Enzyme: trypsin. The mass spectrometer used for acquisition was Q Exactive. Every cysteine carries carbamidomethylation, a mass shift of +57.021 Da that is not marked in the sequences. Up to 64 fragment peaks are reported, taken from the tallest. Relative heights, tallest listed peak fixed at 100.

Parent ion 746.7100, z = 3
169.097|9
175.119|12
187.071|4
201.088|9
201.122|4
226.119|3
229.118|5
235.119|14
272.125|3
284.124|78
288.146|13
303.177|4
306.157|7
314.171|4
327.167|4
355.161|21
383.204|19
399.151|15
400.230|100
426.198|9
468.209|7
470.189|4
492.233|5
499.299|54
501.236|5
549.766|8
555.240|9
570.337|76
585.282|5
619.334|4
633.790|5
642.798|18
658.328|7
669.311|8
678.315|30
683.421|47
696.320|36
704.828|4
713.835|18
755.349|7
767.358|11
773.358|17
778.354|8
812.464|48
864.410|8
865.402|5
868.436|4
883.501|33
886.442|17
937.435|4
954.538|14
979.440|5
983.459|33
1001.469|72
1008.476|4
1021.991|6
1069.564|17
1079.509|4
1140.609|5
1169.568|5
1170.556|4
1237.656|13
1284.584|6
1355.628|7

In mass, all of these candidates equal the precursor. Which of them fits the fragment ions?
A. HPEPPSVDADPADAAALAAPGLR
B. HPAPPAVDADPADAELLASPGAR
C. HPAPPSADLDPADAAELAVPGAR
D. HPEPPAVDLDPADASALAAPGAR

Pick C, HPAPPSADLDPADAAELAVPGAR.

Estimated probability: 99%
Ion assignments:
169.10,PA internal
175.12,y1
187.07,AD internal
201.09,AE internal
201.12,DL-CO internal
226.12,PGA internal
229.12,DL internal
235.12,b2
272.13,AAE internal
284.12,DPA internal
288.15,b3-H2O
303.18,y3
306.16,b3
314.17,AEL internal
355.16,PADA internal
383.20,y4-NH3
399.15,DPAD internal
400.23,y4
426.20,PADAA internal
468.21,PPSAD internal
492.23,b10-H2O 2+
499.30,y5
501.24,b10 2+
549.77,b11 2+
555.24,PADAAE internal
570.34,y6
585.28,b12 2+
619.33,y13 2+
633.79,b13-H2O 2+
642.80,b13 2+
658.33,b7
669.31,b14-H2O 2+
678.32,b14 2+
683.42,y7
704.83,b15-H2O 2+
713.84,b15 2+
755.35,b8-H2O
773.36,b8
778.35,b16 2+
812.46,y8
868.44,b9-H2O
883.50,y9
886.44,b9
954.54,y10
983.46,b10-H2O
1001.47,b10
1069.56,y11
1140.61,y12
1169.57,b12
1237.66,y13
1284.58,b13
1355.63,b14